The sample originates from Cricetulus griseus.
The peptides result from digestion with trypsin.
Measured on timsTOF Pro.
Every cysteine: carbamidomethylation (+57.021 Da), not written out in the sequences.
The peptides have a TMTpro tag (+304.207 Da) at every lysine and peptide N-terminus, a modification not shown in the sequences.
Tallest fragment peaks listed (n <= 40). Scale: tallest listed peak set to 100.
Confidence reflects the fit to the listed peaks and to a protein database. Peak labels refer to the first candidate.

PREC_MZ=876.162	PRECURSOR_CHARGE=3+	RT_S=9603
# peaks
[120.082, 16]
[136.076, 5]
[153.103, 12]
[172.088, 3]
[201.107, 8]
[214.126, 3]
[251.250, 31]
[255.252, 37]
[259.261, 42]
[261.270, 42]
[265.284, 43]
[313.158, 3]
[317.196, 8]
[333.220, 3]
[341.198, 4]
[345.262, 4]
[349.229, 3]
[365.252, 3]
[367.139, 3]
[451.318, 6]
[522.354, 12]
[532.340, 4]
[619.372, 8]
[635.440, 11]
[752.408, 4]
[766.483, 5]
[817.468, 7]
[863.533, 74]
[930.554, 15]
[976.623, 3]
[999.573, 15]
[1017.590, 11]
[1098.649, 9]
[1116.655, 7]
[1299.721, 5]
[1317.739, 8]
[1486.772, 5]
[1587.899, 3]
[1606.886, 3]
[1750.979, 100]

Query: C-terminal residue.
Lysine, symbol K.

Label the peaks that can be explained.
y1 451.318
y2 522.354
y3 635.440
y4 766.483
y5 863.533
y6 976.623
b2 532.340
b3 619.372
b5 817.468
b6 930.554
b7 1017.590
b8 1116.655
b10 1317.739
b7-H2O 999.573
b8-H2O 1098.649
b10-H2O 1299.721
b12-NH3 1486.772
F immonium 120.082

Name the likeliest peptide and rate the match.
LNSPTLSVNSEGFIPMLAK
Conf.: almost certain, 99%

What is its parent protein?
Conserved oligomeric Golgi complex subunit 3 (Cog3, A0A8C2MYT9), residues 210 to 228.

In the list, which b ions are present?
b2, b3, b5, b6, b7, b8 and b10.

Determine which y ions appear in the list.
y1, y2, y3, y4, y5 and y6.

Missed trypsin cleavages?
The peptide contains none.